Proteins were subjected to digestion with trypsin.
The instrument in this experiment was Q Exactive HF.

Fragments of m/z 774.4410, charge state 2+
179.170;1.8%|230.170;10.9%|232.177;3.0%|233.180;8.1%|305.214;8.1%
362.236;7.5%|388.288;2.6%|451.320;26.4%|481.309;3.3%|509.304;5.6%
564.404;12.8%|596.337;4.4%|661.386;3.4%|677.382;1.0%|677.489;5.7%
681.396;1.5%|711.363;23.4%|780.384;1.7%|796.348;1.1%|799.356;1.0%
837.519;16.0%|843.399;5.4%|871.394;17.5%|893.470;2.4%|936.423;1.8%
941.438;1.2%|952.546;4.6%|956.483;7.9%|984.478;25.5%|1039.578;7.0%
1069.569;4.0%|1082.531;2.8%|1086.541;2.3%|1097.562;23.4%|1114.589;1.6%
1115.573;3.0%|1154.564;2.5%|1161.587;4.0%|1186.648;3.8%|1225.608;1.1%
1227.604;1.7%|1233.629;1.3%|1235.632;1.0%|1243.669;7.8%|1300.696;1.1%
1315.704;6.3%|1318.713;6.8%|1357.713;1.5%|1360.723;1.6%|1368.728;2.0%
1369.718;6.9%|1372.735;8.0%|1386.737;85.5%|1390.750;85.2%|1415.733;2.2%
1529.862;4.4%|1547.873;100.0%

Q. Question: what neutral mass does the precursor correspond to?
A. The m/z less the proton mass (1.00728), all multiplied by 2, is 1546.867 Da.

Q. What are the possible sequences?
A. {"[TMTpro]-GFSDC[Carbamidomethyl]LLK[TMTpro]": 0.99}

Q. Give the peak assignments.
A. 451.320 is y1, 564.404 is y2, 677.489 is y3, 837.519 is y4, 952.546 is y5, 1039.578 is y6, 1186.648 is y7, 362.236 is b1, 509.304 is b2, 596.337 is b3, 711.363 is b4, 871.394 is b5, 984.478 is b6, 1097.562 is b7, 481.309 is a2, 843.399 is a5, 956.483 is a6, 1069.569 is a7, 1547.873 is precursor, 305.214 is intact tag

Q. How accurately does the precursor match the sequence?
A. The error is 0.0 ppm, given a calculated m/z of 774.4410.

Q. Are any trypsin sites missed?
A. No site was missed.

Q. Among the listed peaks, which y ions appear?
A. y1, y2, y3, y4, y5, y6 and y7.

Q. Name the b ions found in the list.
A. b1, b2, b3, b4, b5, b6 and b7.